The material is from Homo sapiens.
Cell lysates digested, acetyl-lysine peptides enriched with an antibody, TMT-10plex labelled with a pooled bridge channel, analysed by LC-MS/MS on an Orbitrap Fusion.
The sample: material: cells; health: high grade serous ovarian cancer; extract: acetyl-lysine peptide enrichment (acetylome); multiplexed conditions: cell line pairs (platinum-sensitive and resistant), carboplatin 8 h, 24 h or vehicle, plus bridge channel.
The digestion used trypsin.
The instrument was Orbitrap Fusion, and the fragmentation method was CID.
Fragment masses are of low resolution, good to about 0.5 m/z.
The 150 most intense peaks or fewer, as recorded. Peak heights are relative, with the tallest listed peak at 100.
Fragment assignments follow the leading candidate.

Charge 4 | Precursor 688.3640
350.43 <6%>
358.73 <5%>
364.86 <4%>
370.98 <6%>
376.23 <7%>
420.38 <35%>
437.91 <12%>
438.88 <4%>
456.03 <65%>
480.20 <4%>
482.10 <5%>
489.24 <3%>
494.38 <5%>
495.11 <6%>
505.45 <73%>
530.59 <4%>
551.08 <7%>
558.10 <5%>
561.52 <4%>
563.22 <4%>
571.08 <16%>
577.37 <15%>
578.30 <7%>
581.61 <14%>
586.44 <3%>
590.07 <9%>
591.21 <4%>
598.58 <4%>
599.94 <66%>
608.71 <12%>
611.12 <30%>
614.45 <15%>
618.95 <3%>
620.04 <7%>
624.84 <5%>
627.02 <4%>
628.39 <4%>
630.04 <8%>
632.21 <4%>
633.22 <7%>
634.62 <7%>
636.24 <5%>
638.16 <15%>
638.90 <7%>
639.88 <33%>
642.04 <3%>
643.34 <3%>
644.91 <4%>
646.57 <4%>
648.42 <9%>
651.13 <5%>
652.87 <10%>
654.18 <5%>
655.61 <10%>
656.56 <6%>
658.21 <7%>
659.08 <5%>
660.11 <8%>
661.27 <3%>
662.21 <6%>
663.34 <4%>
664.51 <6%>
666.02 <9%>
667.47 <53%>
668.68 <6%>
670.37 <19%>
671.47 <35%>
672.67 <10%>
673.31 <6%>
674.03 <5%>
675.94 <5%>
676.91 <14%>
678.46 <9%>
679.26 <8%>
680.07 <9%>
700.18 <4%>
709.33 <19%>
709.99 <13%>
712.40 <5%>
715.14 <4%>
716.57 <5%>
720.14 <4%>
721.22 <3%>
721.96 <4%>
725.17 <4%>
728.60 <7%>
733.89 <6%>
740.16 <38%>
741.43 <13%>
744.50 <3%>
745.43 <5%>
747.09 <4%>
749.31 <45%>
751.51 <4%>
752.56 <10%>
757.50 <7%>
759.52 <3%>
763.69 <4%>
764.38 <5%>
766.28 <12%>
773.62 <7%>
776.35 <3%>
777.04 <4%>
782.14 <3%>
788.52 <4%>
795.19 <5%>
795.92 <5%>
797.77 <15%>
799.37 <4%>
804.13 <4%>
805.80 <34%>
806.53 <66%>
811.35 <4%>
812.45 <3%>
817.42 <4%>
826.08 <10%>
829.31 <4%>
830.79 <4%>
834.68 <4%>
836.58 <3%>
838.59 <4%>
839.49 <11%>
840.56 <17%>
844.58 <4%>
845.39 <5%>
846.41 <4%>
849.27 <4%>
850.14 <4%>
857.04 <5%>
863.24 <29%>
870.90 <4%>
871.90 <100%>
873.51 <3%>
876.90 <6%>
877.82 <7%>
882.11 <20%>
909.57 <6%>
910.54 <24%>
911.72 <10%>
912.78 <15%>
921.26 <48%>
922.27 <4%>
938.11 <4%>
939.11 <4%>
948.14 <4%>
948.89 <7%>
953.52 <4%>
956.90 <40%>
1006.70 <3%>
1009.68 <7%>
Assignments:
  611.12 y10++
  667.47 y11++
  749.31 y12++
  871.90 y14++
  581.61 y14+++
  921.26 y15++
  956.90 y16++
  638.16 y16+++
  671.47 y17+++
  577.37 b3
  839.49 b5
  910.54 b6
  1009.68 b7
  709.33 b10++
  766.28 b11++
  805.80 y13++ or b12-H2O++
  578.30 b3 isotope
  911.72 b6 isotope
Sequences that fit:
* (tmt)-SFIYVAVMNYLPTLEFSHPHR - 99%
Modified residues: a TMT 6/10/11-plex tag on the N-terminus; Formula: C127[13C]4H193N30[15N]O32S; Precursor mass error: +0.6 ppm; Stretches of unproven order: S1-I3, M8-N9, P12-R21